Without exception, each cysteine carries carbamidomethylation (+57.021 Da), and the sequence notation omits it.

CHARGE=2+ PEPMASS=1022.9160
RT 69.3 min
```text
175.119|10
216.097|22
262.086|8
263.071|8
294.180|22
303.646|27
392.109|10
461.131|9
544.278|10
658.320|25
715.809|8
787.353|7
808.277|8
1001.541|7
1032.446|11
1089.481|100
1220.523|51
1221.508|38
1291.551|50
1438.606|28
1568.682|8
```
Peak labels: 294.180 [y2] | 544.278 [y4] | 658.320 [y5] | 787.353 [y6] | 1032.446 [y9] | 1089.481 [y10] | 1220.523 [y11] | 1291.551 [y12] | 1438.606 [y13] | 216.097 [b2] | 461.131 [b4-NH3] | 808.277 [b7-NH3] | 262.086 [int NM(+15.99)] | 392.109 [int M(+15.99)DE]
ID: TNM(+15.99)DEFAMGGSTENSYFK
Estimated confidence: 99%
Chemical formula: C86H125N21O33S2; Calculated mass: 2043.8190 Da; Mass error: -0.8 ppm; Cleavages seen: 10 of 17; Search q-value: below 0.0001; Protein's organism: Streptococcus mutans; Measured neutral mass: 2043.817 Da

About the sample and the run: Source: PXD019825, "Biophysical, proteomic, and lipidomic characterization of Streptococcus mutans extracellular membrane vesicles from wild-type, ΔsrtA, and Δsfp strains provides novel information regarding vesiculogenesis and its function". Source organism: Streptococcus mutans serotype C. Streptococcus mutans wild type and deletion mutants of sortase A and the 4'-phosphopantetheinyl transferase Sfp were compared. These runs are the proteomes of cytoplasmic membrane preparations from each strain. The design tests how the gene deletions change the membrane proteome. Recorded for this sample: material: cytoplasmic membrane; medium: Terleckyj defined medium; genotype: srtA deletion. The protease used was trypsin. Spectrometer: Q Exactive HF.